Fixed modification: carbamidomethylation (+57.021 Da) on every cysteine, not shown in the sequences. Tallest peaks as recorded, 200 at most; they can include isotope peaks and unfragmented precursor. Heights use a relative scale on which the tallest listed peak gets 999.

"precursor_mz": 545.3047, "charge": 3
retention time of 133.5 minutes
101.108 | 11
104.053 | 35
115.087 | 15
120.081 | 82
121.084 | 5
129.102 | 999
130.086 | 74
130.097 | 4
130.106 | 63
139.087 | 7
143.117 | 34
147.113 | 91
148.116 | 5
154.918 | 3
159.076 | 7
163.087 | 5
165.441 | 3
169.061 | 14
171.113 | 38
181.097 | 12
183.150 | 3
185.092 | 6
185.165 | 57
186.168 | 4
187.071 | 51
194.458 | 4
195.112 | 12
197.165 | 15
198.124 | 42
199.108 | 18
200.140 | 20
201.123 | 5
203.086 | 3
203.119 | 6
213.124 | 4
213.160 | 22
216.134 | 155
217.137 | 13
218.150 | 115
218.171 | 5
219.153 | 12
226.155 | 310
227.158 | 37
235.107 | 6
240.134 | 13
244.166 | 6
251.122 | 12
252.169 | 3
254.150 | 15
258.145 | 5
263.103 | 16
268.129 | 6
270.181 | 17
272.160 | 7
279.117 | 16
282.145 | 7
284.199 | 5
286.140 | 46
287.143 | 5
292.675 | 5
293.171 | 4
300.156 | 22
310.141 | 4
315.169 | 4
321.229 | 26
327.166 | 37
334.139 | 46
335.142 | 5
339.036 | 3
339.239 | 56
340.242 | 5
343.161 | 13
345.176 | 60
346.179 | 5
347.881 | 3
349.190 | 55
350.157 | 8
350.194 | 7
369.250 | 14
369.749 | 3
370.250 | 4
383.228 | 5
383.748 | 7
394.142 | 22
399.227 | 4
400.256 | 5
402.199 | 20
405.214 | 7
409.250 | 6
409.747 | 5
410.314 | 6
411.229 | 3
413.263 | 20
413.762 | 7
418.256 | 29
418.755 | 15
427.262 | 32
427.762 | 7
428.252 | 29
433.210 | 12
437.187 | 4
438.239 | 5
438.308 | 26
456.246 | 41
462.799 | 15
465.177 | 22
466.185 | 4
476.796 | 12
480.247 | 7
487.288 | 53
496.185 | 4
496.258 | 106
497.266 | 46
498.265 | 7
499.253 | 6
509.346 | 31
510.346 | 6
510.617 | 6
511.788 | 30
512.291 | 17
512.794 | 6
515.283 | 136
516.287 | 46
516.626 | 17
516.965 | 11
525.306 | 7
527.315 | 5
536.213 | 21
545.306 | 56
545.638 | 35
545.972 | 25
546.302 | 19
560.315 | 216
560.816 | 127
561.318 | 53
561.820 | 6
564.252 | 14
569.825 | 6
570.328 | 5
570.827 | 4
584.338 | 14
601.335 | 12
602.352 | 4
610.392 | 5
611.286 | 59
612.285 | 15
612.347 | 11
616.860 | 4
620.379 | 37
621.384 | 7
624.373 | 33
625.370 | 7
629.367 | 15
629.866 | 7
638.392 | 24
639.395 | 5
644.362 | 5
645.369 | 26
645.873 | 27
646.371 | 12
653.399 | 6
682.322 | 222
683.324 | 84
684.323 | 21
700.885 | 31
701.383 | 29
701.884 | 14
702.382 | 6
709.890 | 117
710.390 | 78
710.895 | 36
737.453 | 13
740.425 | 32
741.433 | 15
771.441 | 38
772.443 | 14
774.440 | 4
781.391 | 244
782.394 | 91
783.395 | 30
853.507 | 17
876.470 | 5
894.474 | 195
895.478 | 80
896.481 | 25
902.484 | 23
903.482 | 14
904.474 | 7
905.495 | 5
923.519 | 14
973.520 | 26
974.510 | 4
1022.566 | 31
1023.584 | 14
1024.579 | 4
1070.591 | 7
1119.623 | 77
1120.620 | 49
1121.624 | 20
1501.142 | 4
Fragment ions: y1 +K = 147.113; y2 +A = 218.150; y3 +M = 349.190; y4 +F = 496.258; y5 +D = 611.286; y6 +A = 682.322; y7 +V = 781.391; y8 +L = 894.474; y9 +K = 1022.566; y9²⁺ = 511.788; y10 +P = 1119.623; y10²⁺ = 560.315; y11²⁺ +I = 616.860; y12²⁺ +G = 645.369; y13²⁺ +E = 709.890; b2 +SK = 216.134; b3 +E = 345.176; b4 +G = 402.199; b5 +I = 515.283; b5²⁺ = 258.145; b7 +PK = 740.425; b8 +L = 853.507; b8²⁺ = 427.262; b9²⁺ +V = 476.796; b11²⁺ +AD = 569.825; y1-H2O = 129.102; y1-NH3 = 130.086; y2-H2O = 200.140; y2-NH3 = 201.123; y8-H2O = 876.470; y13-H2O²⁺ = 700.885; b2-H2O = 198.124; b2-NH3 = 199.108; b3-H2O = 327.166; b8-H2O²⁺ = 418.256; a5 = 487.288; p³⁺ = 545.306; internal GI-CO = 143.117; internal EG-CO = 159.076; internal EG-H2O = 169.061; internal GI = 171.113; internal LV-CO = 185.165; internal EG = 187.071; internal MA = 203.086; internal LV = 213.160; internal PK = 226.155; internal DF-CO = 235.107; internal FM-CO = 251.122; internal DF = 263.103; internal FM = 279.117; internal EGI-H2O = 282.145; internal LVA = 284.199; internal VAD = 286.140; internal EGI = 300.156; internal KEG = 315.169; internal ADF = 334.139; internal IPK = 339.239; internal DFM = 394.142; internal LVAD = 399.227; internal KEGI = 428.252; internal VADF = 433.210; internal PKLV = 438.308; internal ADFM = 465.177; internal PKLVA = 509.346; internal PKLVAD = 624.373; imm K = 101.108; imm M = 104.053; imm F = 120.081; imm F M+1 = 121.084; y1-H2O M+1 = 130.106; y1 M+1 = 148.116; internal LV-CO M+1 = 186.168; b2 M+1 = 217.137; y2 M+1 = 219.153; internal PK M+1 = 227.158; internal VAD M+1 = 287.143; internal ADF M+1 = 335.142; internal IPK M+1 = 340.242; b3 M+1 = 346.179; y3 M+1 = 350.194; b8-H2O²⁺ M+1 = 418.755; b8²⁺ M+1 = 427.762; y4 M+1 = 497.266; y4 M+2 = 498.265; internal PKLVA M+1 = 510.346; y9²⁺ M+1 = 512.291; y9²⁺ M+2 = 512.794; b5 M+1 = 516.287; p³⁺ M+1 = 545.638; p³⁺ M+2 = 545.972; p³⁺ M+3 = 546.302; y10²⁺ M+1 = 560.816; y10²⁺ M+2 = 561.318; y10²⁺ M+3 = 561.820; b11²⁺ M+1 = 570.328; b11²⁺ M+2 = 570.827; y5 M+1 = 612.285; y12²⁺ M+1 = 645.873; y12²⁺ M+2 = 646.371; y6 M+1 = 683.324; y6 M+2 = 684.323; y13-H2O²⁺ M+1 = 701.383; y13-H2O²⁺ M+2 = 701.884; y13-H2O²⁺ M+3 = 702.382; y13²⁺ M+1 = 710.390; y13²⁺ M+2 = 710.895; b7 M+1 = 741.433; y7 M+1 = 782.394; y7 M+2 = 783.395; y8 M+1 = 895.478; y8 M+2 = 896.481; y10 M+1 = 1120.620; y10 M+2 = 1121.624
What it could be:
1. SKEGIPKLVADFMAK - 99%
Molecular formula: C74H124N18O21S | Calculated mass: 1632.8909 Da | Precursor error: +0.8 ppm | Explained intensity: 87% | Species: Homo sapiens | Observed mass: 1632.892 Da | Residues whose order the peaks leave open: S1-K2

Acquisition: This one is from Homo sapiens. The sample: method: Q Exactive, LC-MS/MS. The peptides come from proteins digested with trypsin. The fragments were produced by HCD.